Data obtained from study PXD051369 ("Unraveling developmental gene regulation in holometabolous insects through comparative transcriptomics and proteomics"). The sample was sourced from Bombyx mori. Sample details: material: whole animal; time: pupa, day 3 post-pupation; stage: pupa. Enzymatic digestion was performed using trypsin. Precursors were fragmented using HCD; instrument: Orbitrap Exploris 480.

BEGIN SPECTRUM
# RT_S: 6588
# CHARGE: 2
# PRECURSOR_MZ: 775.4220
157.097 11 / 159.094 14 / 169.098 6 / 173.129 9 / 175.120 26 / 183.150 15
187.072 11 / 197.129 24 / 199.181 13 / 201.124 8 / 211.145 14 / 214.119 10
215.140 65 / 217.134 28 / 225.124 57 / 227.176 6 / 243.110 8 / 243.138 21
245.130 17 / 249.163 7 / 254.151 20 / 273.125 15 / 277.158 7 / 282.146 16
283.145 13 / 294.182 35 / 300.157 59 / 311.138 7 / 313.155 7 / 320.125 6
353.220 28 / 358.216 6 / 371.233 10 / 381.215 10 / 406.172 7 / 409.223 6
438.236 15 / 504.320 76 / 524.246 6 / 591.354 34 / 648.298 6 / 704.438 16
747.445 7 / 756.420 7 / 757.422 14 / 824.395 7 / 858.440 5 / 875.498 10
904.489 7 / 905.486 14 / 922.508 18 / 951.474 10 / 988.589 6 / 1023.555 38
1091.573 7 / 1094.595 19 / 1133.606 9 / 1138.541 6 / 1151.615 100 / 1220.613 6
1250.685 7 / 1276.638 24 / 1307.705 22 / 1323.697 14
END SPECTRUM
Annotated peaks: 294.182 [y_2+], 504.320 [y_4+], 591.354 [y_5+], 704.438 [y_6+], 922.508 [y_7+], 1023.555 [y_8+], 1094.595 [y_9+], 1151.615 [y_10+], 1250.685 [y_11+], 1307.705 [y_12+], 243.138 [b_2+], 300.157 [b_3+], 277.158 [y_2-NH3+], 904.489 [y_7-H2O+], 905.486 [y_7-NH3+], 1133.606 [y_10-H2O+], 225.124 [b_2-H2O+], 282.146 [b_3-H2O+], 381.215 [b_4-H2O+], 438.236 [b_5-H2O+], 215.140 [a_2+], 157.097 [GV internal], 173.129 [LS-CO internal], 183.150 [PI-CO internal], 201.124 [LS internal], 211.145 [PI internal], 214.119 [GVG internal], 320.125 [TW[Dioxidation] internal], 358.216 [PIF internal], 159.094 [immonium W]
First choice: ELGVGATW[Dioxidation]LSPIFK, 90%
Chemical formula: C73H112N16O21; Calculated monoisotopic mass: 1548.8188 Da; Error: +6.9 ppm; Intensity explained: 65%; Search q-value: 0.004; Measured neutral mass: 1548.829 Da